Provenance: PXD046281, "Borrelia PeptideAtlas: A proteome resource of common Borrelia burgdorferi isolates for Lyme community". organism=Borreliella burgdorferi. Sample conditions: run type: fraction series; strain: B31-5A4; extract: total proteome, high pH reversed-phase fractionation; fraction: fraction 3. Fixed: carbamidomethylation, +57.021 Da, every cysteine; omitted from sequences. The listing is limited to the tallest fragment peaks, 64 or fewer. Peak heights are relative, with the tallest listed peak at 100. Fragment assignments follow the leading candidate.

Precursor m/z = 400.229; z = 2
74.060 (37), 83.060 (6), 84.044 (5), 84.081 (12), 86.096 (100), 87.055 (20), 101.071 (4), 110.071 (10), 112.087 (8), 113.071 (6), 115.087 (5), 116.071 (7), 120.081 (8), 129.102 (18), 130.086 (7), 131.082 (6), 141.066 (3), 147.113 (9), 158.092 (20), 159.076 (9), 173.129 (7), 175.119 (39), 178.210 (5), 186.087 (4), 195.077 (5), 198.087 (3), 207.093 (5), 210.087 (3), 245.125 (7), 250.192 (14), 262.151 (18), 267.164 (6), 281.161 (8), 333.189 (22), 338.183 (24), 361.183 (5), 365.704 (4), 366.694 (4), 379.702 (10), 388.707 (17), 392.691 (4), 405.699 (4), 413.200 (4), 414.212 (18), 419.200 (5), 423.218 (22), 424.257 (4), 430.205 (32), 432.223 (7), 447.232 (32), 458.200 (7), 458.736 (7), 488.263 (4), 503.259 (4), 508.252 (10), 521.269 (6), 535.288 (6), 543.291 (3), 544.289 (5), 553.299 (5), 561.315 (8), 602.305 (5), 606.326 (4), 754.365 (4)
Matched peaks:
ion	m/z
a1	84.04
immonium K-NH3	84.08
immonium L/I	86.10
immonium N	87.06
immonium R-NH3	112.09
y1-NH3	158.09
y1	175.12
y2-NH3	245.13
y2	262.15
y3	333.19
y4-NH3	430.21
y4	447.23
b5-NH3	521.27
y5-NH3	543.29
First choice: (pyro)-EKINASR [90%]
Modifications: cyclisation to pyroglutamate on the N-terminus
Elemental formula: C33H58N12O11
Monoisotopic mass: 798.4348 Da
Precursor neutral mass: 798.443 Da